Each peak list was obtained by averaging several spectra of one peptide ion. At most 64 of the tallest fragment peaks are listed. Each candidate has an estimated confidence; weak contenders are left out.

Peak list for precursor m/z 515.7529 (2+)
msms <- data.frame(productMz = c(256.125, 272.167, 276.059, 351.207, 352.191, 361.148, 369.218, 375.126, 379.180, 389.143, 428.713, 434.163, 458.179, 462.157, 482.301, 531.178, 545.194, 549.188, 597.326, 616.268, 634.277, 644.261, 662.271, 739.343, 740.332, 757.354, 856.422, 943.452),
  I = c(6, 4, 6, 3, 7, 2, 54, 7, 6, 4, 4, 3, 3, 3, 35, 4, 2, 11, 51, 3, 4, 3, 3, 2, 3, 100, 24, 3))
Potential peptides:
1) SSVC[+57.0215]DIPPR: confident
PTMs: carbamidomethylation on C4 | Formula: C42H71N13O15S | Share of listed intensity explained: 97% | Residues the ladder does not order: P8-R9
Fragment annotation:
256.13 b3-H2O
272.17 y2
276.06 int. C[+57.0215]D
351.21 y3-H2O
352.19 y3-NH3
369.22 y3
375.13 int. VC[+57.0215]D
379.18 y6(2+)
389.14 int. C[+57.0215]DI
428.71 y7(2+)
434.16 b4
462.16 int. SVC[+57.0215]D
482.30 y4
531.18 b5-H2O
549.19 b5
597.33 y5
634.28 a6
644.26 b6-H2O
662.27 b6
739.34 y6-H2O
740.33 y6-NH3
757.35 y6
856.42 y7
943.45 y8

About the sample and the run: Organism(s): Zea mays. Fragmentation technique: CID.